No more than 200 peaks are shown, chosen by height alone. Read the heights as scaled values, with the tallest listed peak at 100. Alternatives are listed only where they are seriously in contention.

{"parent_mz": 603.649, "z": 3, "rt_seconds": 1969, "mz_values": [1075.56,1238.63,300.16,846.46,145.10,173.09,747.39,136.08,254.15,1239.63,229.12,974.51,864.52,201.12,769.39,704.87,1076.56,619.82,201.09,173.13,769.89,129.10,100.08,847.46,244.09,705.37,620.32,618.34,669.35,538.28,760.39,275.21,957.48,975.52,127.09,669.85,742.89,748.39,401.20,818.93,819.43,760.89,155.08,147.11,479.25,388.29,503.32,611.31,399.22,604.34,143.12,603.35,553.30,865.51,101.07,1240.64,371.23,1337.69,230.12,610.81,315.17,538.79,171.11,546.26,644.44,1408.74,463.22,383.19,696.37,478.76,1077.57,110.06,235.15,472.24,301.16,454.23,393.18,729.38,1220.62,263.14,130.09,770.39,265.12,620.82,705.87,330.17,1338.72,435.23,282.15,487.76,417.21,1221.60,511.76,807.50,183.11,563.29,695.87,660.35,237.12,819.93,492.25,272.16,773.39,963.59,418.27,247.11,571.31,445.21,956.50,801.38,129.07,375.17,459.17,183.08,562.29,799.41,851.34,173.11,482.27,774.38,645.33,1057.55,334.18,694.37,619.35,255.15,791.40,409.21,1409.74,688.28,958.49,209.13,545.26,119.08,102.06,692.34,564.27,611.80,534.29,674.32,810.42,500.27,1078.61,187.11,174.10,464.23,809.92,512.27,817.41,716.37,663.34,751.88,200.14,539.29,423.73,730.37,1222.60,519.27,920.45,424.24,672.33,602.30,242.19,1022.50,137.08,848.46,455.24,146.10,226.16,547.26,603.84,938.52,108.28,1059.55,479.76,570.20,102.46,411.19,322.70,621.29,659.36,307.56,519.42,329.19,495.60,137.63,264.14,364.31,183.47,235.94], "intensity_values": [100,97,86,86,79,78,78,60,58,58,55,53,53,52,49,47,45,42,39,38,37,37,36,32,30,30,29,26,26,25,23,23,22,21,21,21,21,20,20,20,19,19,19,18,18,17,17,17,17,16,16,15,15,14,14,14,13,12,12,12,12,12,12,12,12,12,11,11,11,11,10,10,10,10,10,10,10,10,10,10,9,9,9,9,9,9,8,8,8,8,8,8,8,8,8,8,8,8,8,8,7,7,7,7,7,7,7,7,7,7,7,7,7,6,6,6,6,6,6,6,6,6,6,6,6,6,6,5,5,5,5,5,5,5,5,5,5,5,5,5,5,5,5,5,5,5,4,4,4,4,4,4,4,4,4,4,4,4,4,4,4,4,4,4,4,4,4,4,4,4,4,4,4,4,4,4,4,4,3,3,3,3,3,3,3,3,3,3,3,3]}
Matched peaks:
* 101.07 = immonium Q
* 102.06 = immonium E
* 129.10 = y(1)-H2O
* 130.09 = y(1)-NH3
* 136.08 = immonium Y
* 137.08 = immonium Y M+1
* 143.12 = AV-CO internal
* 145.10 = a(2)
* 146.10 = a(2) M+1
* 147.11 = y(1)
* 155.08 = b(2)-H2O
* 171.11 = AV internal
* 173.09 = b(2)
* 173.13 = TV-CO internal
* 174.10 = b(2) M+1
* 183.08 = EA-H2O internal
* 183.11 = TV-H2O internal
* 201.09 = EA internal
* 201.12 = TV internal
* 229.12 = VE internal
* 235.15 = VY-CO internal
* 237.12 = YT-CO internal
* 242.19 = IK internal
* 247.11 = YT-H2O internal
* 254.15 = b(3)-H2O
* 255.15 = b(3)-H2O M+1
* 263.14 = VY internal
* 265.12 = YT internal
* 272.16 = b(3)
* 275.21 = y(2)
* 282.15 = VEA-H2O internal
* 300.16 = VEA internal
* 301.16 = VEA internal M+1
* 330.17 = TVE internal
* 334.18 = AVY internal
* 375.17 = YTQ-H2O internal
* 383.19 = b(4)-H2O
* 388.29 = y(3)
* 393.18 = YTQ internal
* 399.22 = VEAV internal
* 401.20 = b(4)
* 423.73 = y(7) 2+
* 435.23 = AVYT internal
* 454.23 = b(5)-H2O
* 459.17 = VEDD internal
* 463.22 = EAVY internal
* 472.24 = b(5)
* 478.76 = y(8)-H2O 2+
* 479.25 = y(8)-NH3 2+
* 479.76 = y(8)-NH3 2+ M+1
* 487.76 = y(8) 2+
* 492.25 = VYTQ internal
* 503.32 = y(4)
* 538.28 = y(9) 2+
* 538.79 = y(9) 2+ M+1
* 539.29 = y(9) 2+ M+2
* 553.30 = b(6)-H2O
* 571.31 = b(6)
* 610.81 = y(10)-H2O 2+
* 611.31 = y(10)-NH3 2+
* 618.34 = y(5)
* 619.35 = y(5) M+1
* 619.82 = y(10) 2+
* 620.32 = y(10) 2+ M+1
* 620.82 = y(10) 2+ M+2
* 660.35 = y(11)-H2O 2+
* 669.35 = y(11) 2+
* 669.85 = y(11) 2+ M+1
* 695.87 = y(12)-H2O 2+
* 704.87 = y(12) 2+
* 705.37 = y(12) 2+ M+1
* 705.87 = y(12) 2+ M+2
* 716.37 = b(7)-H2O
* 729.38 = y(6)-H2O
* 747.39 = y(6)
* 748.39 = y(6) M+1
* 760.39 = y(13)-H2O 2+
* 760.89 = y(13)-H2O 2+ M+1
* 769.39 = y(13) 2+
* 769.89 = y(13) 2+ M+1
* 770.39 = y(13) 2+ M+2
* 809.92 = y(14)-H2O 2+
* 810.42 = y(14)-NH3 2+
* 817.41 = b(8)-H2O
* 818.93 = y(14) 2+
* 819.43 = y(14) 2+ M+1
* 819.93 = y(14) 2+ M+2
* 846.46 = y(7)
* 847.46 = y(7) M+1
* 848.46 = y(7) M+2
* 956.50 = y(8)-H2O
* 957.48 = y(8)-NH3
* 958.49 = y(8)-NH3 M+1
* 974.51 = y(8)
* 975.52 = y(8) M+1
* 1057.55 = y(9)-H2O
* 1075.56 = y(9)
* 1076.56 = y(9) M+1
* 1077.57 = y(9) M+2
* 1220.62 = y(10)-H2O
* 1221.60 = y(10)-NH3
* 1222.60 = y(10)-NH3 M+1
* 1238.63 = y(10)
* 1239.63 = y(10) M+1
* 1240.64 = y(10) M+2
* 1337.69 = y(11)
* 1408.74 = y(12)
* 1409.74 = y(12) M+1
Sequences that fit:
- ATVEAVYTQVEDDIKK, almost certain
Formula: C79H129N19O29
Calculated mass: 1807.9204 Da
Intensity explained: 79%
Cleavages seen: 14 of 15
Protein: Putative outer membrane protein probably involved in nutrient binding protein (Celly_0670, F0RBA2)
Position in protein: 198-213
Organism: Cellulophaga lytica
Observed mass: 1807.925 Da
Order taken from the database: A1-T2
Looks chimeric with: AGDVGYLITGIK, 2+, precursor 603.84. Ions: b(2) 129.07, b(3) 244.09, y(4) 418.27, y(6) 644.44, y(7) 807.50, y(8) 864.52, y(9) 963.59

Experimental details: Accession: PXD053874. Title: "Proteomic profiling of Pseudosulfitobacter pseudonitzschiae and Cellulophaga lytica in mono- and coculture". Species listed for the study: Cellulophaga lytica and Pseudosulfitobacter pseudonitzschiae. Experimental condition: material: cells from agar colonies; medium: RMAR agar (1.2% agar). Protease used: trypsin. Recorded with HCD fragmentation (instrument: Orbitrap Exploris 480).